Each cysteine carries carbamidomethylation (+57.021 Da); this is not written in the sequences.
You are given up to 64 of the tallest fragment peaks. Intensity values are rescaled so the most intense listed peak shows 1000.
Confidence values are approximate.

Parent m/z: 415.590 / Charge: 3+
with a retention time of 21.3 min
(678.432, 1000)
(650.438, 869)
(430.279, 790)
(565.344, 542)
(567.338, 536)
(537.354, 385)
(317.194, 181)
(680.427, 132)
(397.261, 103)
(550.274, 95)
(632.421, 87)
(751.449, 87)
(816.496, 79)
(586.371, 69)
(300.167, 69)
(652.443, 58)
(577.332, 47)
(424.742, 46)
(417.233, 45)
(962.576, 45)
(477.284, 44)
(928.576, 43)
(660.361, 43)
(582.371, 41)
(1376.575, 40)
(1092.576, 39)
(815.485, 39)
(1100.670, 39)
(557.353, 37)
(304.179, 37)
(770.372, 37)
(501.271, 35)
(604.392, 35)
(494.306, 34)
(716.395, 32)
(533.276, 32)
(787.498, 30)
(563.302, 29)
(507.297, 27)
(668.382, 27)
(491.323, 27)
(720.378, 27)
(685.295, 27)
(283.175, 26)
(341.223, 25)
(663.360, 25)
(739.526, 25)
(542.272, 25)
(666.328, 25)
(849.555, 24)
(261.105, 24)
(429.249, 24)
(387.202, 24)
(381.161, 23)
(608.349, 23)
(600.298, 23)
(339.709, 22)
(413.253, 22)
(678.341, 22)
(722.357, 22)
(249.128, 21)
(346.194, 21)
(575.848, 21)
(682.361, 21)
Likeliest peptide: (fo)-VRLPALHIAAR (possible)
Neutral mass: 1243.748 Da
Labelled peaks: 283.18 = b5²⁺, 300.17 = y3-NH3, 317.19 = y3, 397.26 = b3, 413.25 = y4-NH3, 430.28 = y4, 477.28 = b4-NH3, 494.31 = b4, 537.35 = a5, 565.34 = b5, 567.34 = y5, 650.44 = a6, 678.43 = b6, 680.43 = y6, 751.45 = y7, 787.50 = a7, 815.49 = b7, 928.58 = b8, 1100.67 = y10-NH3

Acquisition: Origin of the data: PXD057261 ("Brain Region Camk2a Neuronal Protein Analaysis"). Sample organism: Mus musculus. The sample: extract: BONCAT-labelled protein enrichment (DBCO beads). Enzyme used for proteolysis: trypsin. Instrument of acquisition: timsTOF Pro.